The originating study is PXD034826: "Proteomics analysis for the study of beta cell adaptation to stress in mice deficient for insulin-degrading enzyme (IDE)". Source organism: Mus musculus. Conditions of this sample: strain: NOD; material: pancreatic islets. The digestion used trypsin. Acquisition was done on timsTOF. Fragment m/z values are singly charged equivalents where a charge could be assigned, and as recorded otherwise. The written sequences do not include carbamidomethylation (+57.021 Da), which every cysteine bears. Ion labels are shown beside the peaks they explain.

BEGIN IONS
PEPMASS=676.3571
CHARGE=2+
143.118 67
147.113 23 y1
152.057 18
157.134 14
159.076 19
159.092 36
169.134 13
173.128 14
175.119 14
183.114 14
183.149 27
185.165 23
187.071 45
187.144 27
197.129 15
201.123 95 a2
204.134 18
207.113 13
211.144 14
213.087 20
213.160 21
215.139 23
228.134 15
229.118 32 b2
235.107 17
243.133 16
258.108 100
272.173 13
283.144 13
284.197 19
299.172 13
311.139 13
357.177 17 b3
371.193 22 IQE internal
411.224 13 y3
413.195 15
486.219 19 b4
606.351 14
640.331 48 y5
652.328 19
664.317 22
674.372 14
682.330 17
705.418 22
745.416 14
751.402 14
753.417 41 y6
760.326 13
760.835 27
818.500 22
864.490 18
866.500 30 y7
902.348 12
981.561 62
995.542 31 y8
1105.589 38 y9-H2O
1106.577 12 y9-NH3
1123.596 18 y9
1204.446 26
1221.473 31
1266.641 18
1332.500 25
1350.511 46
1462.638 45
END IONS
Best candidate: DIQELLTQYTK (0.99)
PTMs: none; Molecular formula: C60H98N14O21; Monoisotopic mass: 1350.7031 Da; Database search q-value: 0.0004; Source protein: Signal recognition particle 54 kDa protein (Srp54c, E9PXC0); Precursor neutral mass: 1350.700 Da; Residues whose order the peaks leave open: D1-I2, T7-Q8, Y9-T10